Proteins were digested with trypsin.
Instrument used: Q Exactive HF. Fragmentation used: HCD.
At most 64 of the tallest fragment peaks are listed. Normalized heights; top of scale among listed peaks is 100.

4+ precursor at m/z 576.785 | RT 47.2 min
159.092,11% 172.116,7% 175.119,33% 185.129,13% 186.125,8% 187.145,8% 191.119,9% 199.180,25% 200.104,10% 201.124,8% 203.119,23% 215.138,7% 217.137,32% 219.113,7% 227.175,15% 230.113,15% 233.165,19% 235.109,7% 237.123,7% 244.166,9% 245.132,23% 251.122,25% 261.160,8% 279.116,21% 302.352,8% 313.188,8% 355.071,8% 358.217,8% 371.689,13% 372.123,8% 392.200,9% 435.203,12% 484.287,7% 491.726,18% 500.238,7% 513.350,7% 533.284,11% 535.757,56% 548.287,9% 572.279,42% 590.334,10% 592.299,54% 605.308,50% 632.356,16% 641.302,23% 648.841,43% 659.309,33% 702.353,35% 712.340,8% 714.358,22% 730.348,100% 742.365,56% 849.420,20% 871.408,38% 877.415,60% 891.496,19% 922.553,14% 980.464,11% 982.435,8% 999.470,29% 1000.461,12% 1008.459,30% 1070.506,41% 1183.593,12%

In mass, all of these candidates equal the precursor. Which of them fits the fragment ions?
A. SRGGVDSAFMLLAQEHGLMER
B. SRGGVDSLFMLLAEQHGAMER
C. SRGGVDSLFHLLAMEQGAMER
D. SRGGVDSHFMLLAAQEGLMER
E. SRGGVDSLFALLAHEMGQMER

Choice A, SRGGVDSAFMLLAQEHGLMER.

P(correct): 99%
Fragment matches: 175.119 [y1], 435.203 [y3], 548.287 [y4], 605.308 [y5], 742.365 [y6], 371.689 [y6 2+], 871.408 [y7], 999.470 [y8], 500.238 [y8 2+], 1070.506 [y9], 535.757 [y9 2+], 1183.593 [y10], 592.299 [y10 2+], 648.841 [y11 2+], 714.358 [y12 2+], 572.279 [b6], 659.309 [b7], 730.348 [b8], 877.415 [b9], 1008.459 [b10], 982.435 [y8-NH3], 491.726 [y8-NH3 2+], 641.302 [b7-H2O], 712.340 [b8-H2O], 702.353 [a8], 849.420 [a9], 980.464 [a10], 185.129 [int(LA)], 191.119 [int(AF-CO)], 199.180 [int(LL-CO)], 200.104 [int(AQ)], 217.137 [int(ML-CO)], 219.113 [int(AF)], 227.175 [int(LL)], 245.132 [int(ML)], 251.122 [int(FM-CO)], 279.116 [int(FM)], 313.188 [int(LAQ)], 358.217 [int(MLL)], 392.200 [int(FML)]